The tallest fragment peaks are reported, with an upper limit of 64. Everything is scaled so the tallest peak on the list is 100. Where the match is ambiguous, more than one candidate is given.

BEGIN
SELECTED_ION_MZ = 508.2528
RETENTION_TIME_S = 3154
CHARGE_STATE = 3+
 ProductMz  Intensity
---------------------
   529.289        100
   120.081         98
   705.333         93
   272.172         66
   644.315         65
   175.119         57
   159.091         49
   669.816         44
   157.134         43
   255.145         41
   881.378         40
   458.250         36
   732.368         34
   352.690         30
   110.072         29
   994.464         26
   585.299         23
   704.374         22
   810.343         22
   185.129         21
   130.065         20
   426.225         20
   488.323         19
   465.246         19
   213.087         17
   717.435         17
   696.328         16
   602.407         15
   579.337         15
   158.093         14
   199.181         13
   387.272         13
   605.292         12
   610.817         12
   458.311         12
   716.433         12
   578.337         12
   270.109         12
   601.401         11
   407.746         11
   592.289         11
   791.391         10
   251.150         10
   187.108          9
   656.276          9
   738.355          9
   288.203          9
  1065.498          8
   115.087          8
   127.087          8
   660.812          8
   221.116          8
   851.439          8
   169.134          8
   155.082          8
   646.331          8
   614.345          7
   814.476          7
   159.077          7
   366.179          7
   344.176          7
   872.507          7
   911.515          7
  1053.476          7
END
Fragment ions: 175.119 [y1 +R], 272.172 [y2 +P], 458.250 [y3 +W], 529.289 [y4 +A], 644.315 [y5 +D], 791.391 [y6 +F], 1053.476 [y8 +DF], 605.292 [y9++ +R], 669.816 [y10++ +E], 705.333 [y11++ +A], 185.129 [b2 +LA], 585.299 [b5 +ERD], 732.368 [b6 +F], 994.464 [b8 +FD], 1065.498 [b9 +A], 158.093 [y1-NH3], 255.145 [y2-NH3], 221.116 [y3-NH3++], 660.812 [y10-H2O++], 696.328 [y11-H2O++], 157.134 [a2], 704.374 [a6], 120.081 [Imm-F], 159.091 [Imm-W]
Ranking:
* LAERDFFDAWPR (confidence 99%)
Modified residues: none | Formula: C71H99N19O19 | Theoretical neutral mass: 1521.7365 Da | Precursor mass error: +0.1 ppm | Share of listed intensity explained: 63% | Backbone bonds with an ion: 11 of 11 | From protein: CHAD domain-containing protein (FRAAL0601, Q0RT28) | Protein positions: 500-511 | Protein's organism: Frankia alni | Measured neutral mass: 1521.737 Da | Order not shown by the fragments: none
Probably mixed in: HLDVLAGPDLTVLR, charge 3, m/z 506.96; its peaks: 251.150 [b2], 288.203 [y2], 366.179 [b3], 387.272 [y3], 465.246 [b4], 488.323 [y4], 601.401 [y5], 716.433 [y6]

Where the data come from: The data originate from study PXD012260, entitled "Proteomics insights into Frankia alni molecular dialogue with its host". Sample species: Frankia alni ACN14a. Protease for the digest: trypsin. The instrument was Q Exactive.